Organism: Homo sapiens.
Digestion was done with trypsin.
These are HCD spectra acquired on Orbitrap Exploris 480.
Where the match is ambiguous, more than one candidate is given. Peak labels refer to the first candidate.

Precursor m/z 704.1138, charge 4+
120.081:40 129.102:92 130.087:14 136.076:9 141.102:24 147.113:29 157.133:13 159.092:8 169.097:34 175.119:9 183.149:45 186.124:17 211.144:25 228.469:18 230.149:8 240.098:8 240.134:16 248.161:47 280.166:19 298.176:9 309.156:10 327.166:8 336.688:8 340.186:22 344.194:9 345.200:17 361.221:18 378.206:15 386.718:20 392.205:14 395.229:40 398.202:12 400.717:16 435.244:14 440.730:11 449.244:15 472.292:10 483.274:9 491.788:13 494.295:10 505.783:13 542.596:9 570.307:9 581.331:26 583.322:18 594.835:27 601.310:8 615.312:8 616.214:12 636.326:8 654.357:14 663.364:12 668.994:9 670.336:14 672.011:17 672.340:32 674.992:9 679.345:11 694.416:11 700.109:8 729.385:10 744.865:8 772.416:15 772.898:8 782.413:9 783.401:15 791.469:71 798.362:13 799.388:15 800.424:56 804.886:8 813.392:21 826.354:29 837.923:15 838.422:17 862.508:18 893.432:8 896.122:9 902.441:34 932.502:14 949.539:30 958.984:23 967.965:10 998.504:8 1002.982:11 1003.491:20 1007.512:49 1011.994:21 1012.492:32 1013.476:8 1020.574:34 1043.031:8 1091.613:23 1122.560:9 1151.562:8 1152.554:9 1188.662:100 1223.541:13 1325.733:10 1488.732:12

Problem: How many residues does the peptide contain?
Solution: Residues: 27.

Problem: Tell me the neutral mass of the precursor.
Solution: From (m/z − 1.00728) × 4 we get 2812.426 Da.

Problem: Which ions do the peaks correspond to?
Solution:
mz,ion
1188.662,y12
129.102,y1-H2O
791.469,y7
800.424,b8
1007.512,y19(2+)
248.161,y2
183.149,int. PL-CO
120.081,imm(F)
395.229,y3
169.097,b2-NH3
1020.574,y10
902.441,y17(2+)
1012.492,b20(2+) M+1
949.539,y9
147.113,y1
594.835,y12(2+)
581.331,y5
211.144,int. PL
958.984,y18(2+)
1091.613,y11
340.186,int. PLE
813.392,b15(2+)
1011.994,b20(2+)
1003.491,b20-H2O(2+) M+1
280.166,int. PLS-H2O
862.508,y8
583.322,b6-H2O
672.011,y19(3+)
838.422,y16(2+) M+1
186.124,b2
240.134,int. PAA
400.717,b8(2+)
837.923,y16(2+)
449.244,b9(2+)
783.401,b8-NH3
378.206,y3-NH3
932.502,y9-NH3
130.087,y1-NH3
654.357,y13-H2O(2+)
670.336,b13-H2O(2+)
392.205,b8-NH3(2+)
505.783,b10(2+)
398.202,int. PAASA
1488.732,b14
663.364,y13(2+)
694.416,y6
679.345,b13(2+)
440.730,b9-NH3(2+)
1002.982,b20-H2O(2+)
494.295,y4
729.385,b7
1325.733,y13
967.965,b19-NH3(2+)
472.292,b5
782.413,b8-H2O
674.992,b20(3+)
542.596,b15(3+)
570.307,b11(2+)
344.194,b4
298.176,int. PLS
230.149,y2-H2O
893.432,y17-H2O(2+)
327.166,b4-NH3
1043.031,y20(2+)
998.504,y19-H2O(2+)
804.886,b15-NH3(2+)
1151.562,b23-H2O(2+)
744.865,b14(2+)

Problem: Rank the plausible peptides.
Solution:
* KGTGKEQAPLEMSMHPAASAPLSVFTK: confident

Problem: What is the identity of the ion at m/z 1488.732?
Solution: That's b14 at m/z 1488.732, in other words the first 14 residues (KGTGKEQAPLEMSM), charge 1+.

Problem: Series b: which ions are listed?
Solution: b2, b4, b5, b7, b8, b9, b10, b11, b13, b14, b15 and b20.

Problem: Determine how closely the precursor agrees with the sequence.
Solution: Theoretical m/z 704.1136; mass error +0.3 ppm.

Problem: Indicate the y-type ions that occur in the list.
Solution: y1, y2, y3, y4, y5, y6, y7, y8, y9, y10, y11, y12, y13, y16, y17, y18, y19 and y20.